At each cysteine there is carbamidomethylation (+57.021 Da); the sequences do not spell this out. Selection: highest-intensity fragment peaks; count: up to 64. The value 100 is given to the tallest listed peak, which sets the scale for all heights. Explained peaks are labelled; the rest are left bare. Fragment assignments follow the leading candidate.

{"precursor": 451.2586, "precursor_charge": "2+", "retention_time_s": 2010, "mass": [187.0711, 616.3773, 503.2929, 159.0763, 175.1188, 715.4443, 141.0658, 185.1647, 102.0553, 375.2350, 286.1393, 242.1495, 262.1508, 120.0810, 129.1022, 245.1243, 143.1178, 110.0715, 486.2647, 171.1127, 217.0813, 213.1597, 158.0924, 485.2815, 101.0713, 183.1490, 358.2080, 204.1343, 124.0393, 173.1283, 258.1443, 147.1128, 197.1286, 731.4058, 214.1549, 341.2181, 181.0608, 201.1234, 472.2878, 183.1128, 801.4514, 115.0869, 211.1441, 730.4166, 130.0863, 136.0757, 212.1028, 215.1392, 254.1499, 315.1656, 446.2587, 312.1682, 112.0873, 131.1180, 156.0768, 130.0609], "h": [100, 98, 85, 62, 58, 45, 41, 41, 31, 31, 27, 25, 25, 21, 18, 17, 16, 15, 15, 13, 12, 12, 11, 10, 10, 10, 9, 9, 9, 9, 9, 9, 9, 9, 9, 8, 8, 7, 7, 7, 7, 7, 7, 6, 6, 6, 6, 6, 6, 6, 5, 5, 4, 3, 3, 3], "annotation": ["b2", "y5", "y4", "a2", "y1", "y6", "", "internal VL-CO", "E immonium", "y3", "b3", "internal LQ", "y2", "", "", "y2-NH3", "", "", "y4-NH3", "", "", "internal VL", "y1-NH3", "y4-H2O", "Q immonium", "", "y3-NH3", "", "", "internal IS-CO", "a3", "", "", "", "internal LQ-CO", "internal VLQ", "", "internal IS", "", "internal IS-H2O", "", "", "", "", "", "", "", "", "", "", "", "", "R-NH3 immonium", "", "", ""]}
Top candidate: GEVLQISR [almost certain, 99%]
Elemental formula: C38H68N12O13; Precursor error: -0.3 ppm; Intensity explained: 73%; Backbone bonds with an ion: 6 of 7; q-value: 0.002; Neutral mass: 900.503 Da; Specificity: one end was not made by the enzyme

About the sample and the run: The sample originates from Synechococcus elongatus PCC 7942 = FACHB-805. Conditions of this sample: strain: PCC 7942; material: isolated thylakoid membranes; genotype: wild type; medium: BG11; treatment: growth light (40 µmol photons m-2 s-1); time: 14 days. The peptides come from proteins digested with trypsin. Mass spectrometer used: Q Exactive.